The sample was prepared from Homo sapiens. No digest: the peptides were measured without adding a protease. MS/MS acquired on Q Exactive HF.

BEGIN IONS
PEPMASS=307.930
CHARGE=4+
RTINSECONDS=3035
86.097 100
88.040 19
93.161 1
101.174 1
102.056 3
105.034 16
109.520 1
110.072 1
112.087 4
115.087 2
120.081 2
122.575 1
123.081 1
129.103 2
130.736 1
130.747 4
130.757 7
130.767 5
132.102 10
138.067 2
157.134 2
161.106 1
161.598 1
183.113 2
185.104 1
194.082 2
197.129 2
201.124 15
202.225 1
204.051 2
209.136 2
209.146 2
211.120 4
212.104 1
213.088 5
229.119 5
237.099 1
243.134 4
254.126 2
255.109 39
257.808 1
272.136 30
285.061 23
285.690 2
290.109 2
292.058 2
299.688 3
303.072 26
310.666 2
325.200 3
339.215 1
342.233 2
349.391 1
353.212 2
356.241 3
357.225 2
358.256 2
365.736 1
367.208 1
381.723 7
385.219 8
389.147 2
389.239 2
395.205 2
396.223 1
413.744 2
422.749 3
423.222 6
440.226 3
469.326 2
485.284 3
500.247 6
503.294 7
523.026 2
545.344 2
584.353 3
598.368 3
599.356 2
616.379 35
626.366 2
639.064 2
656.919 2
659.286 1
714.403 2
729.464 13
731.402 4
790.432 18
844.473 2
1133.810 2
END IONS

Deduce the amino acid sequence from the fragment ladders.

For precursor m/z 307.930 and charge 4+: neutral mass 1227.691 Da.

With water plus a proton (19.018) as the starting point, the y ladder from the C-terminus reads:
y1 132.102: +113.084 = L/I
y3 389.239: +257.137 = possibly E + K, or R + T (order not shown)
y4 545.344: +156.105 = R
y5 616.379: +71.035 = A
y6 729.464: +113.085 = L/I
Gap from the last y ion to MH+: 499.23 = a gap (residues unknown)

b ladder, starting at 1.007 for a proton, read from the N-terminus:
b2 272.136: +271.129 = possibly D + R (order not shown)
b3 385.219: +113.083 = L/I
b4 500.247: +115.028 = D

What the steps support is {271.129}LDLAR{257.137}L; they leave the rest open. I and L are not distinguished.

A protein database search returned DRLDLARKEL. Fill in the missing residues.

Gap 271.129 -> DR (271.128)
Gap 257.137 -> KE (257.138)
Peptide mass: 1227.694 Da (calculated).

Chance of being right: 0.99
Peaks accounted for: 86.097 -> immonium L/I; 88.040 -> a(1); 102.056 -> immonium E; 112.087 -> immonium R-17; 132.102 -> y(1); 201.124 -> internal LD-28; 229.119 -> internal LD; 243.134 -> y(2)-18; 254.126 -> b(2)-18; 255.109 -> b(2)-17; 272.136 -> b(2); 299.688 -> y(5)-18^2+; 356.241 -> internal ARK; 357.225 -> a(3); 367.208 -> b(3)-18; 385.219 -> b(3); 389.239 -> y(3); 413.744 -> y(7)-18^2+; 422.749 -> y(7)^2+; 469.326 -> internal LARK; 485.284 -> internal ARKE; 500.247 -> b(4); 545.344 -> y(4); 598.368 -> y(5)-18; 599.356 -> y(5)-17; 616.379 -> y(5); 729.464 -> y(6)